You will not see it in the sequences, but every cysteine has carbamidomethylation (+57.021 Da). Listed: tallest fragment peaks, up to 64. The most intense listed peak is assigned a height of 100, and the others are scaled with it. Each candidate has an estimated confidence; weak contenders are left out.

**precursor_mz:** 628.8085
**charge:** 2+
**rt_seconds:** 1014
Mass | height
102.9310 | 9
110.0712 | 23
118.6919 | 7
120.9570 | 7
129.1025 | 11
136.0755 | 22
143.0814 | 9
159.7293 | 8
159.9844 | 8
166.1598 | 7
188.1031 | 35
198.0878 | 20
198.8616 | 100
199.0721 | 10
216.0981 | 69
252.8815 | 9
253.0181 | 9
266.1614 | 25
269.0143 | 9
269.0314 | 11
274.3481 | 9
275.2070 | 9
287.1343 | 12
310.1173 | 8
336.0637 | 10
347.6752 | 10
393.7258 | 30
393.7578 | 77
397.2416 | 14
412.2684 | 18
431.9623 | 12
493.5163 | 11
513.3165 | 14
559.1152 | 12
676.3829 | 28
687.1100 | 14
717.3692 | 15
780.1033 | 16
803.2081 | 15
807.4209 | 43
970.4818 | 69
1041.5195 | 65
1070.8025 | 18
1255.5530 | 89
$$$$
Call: NTAYMYTHKK [confident]
Theoretical neutral mass: 1255.6019 Da
Intensity explained: 46%
Bonds covered: 7 of 9
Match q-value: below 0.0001
Residues whose order the peaks leave open: N1-T2
Fragment annotation: b2 216.0981, y7 970.4818, y8 1041.5195, y6 807.4209, a2 188.1031, y5 676.3829, HK internal 266.1614, imm H 110.0712, imm Y 136.0755, b2-H2O 198.0878, y3 412.2684, y4 513.3165, b3 287.1343, y1-H2O 129.1025, b2-NH3 199.0721, y2 275.2070

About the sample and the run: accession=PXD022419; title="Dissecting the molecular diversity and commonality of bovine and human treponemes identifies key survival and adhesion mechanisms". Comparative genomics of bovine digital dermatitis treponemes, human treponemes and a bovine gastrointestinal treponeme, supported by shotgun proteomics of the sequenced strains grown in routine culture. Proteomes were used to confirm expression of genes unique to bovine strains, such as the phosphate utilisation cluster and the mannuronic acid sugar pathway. Sample conditions: organism: Treponema phagedenis; material: cell pellet. Protease used: trypsin. Instrument: Q Exactive.